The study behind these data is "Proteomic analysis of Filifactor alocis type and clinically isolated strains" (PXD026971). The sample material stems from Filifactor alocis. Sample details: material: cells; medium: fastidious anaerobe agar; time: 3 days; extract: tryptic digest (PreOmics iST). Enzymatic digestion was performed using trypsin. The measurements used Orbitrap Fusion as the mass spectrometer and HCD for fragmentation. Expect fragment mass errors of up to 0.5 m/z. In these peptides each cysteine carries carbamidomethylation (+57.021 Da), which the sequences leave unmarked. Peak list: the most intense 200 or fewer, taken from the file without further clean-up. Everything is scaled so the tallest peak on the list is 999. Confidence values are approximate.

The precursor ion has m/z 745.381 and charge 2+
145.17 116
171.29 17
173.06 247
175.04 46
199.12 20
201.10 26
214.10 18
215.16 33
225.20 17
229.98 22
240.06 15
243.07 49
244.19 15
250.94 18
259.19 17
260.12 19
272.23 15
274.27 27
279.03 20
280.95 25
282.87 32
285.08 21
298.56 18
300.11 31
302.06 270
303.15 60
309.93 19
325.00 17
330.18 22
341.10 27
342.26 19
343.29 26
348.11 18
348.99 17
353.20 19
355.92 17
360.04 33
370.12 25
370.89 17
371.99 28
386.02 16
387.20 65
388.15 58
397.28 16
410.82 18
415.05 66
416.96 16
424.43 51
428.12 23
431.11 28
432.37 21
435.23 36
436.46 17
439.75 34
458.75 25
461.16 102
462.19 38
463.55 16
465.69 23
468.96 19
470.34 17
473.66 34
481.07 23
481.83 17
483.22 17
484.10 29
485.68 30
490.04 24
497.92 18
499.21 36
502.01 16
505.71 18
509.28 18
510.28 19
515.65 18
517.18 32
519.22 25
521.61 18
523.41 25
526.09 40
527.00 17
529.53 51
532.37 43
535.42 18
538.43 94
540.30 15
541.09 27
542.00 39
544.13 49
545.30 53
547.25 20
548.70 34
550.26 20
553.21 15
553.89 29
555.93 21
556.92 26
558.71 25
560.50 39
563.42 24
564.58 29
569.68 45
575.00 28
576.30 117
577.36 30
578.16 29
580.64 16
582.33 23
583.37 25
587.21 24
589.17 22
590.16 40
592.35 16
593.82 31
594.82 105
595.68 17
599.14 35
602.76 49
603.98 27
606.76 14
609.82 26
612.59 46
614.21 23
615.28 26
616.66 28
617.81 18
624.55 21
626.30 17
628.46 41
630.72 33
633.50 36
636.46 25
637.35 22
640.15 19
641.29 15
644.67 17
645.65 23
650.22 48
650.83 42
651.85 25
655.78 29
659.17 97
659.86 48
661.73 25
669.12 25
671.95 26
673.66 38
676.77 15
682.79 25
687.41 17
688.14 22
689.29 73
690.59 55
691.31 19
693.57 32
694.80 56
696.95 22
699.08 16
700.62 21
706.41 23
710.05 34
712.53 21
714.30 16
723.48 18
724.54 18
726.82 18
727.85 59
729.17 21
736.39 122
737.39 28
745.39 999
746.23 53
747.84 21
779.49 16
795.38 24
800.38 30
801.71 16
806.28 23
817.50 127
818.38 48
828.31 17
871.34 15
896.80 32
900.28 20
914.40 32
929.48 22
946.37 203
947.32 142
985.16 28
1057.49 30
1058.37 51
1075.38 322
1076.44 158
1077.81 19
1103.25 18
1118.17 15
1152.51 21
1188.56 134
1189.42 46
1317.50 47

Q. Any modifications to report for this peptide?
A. No, there is none to report.

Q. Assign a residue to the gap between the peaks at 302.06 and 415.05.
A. Measured gap 112.99 versus residue mass 113.08: a match to leucine or isoleucine (L/I).

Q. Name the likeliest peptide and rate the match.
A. {"TAEIEEQLDSAKR": 0.99}

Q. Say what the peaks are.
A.
y1+ +R: 175.04
y4+ +SAK: 461.16
y5+ +D: 576.30
y6+ +L: 689.29
y7+ +Q: 817.50
y8+ +E: 946.37
y8++: 473.66
y9+ +E: 1075.38
y9++: 538.43
y10+ +I: 1188.56
y10++: 594.82
y11+ +E: 1317.50
y11++: 659.17
y12++ +A: 694.80
b2+ +TA: 173.06
b3+ +E: 302.06
b4+ +I: 415.05
b5+ +E: 544.13
b8+ +EQL: 914.40
y7-NH3+: 800.38
y9-H2O+: 1057.49
b5-H2O+: 526.09
a2+: 145.17
a4+: 387.20
precursor-H2O++: 736.39
y4+ isotope: 462.19
b5-H2O+ isotope: 527.00
y5+ isotope: 577.36
y7+ isotope: 818.38
y8+ isotope: 947.32
y9+ isotope: 1076.44
y10+ isotope: 1189.42

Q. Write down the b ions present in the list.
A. b2, b3, b4, b5 and b8.

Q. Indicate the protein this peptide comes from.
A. ATP synthase subunit b (atpF, D6GTQ6), residues 46 to 58.

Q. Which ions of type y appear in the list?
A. y1, y4, y5, y6, y7, y8, y9, y10, y11 and y12.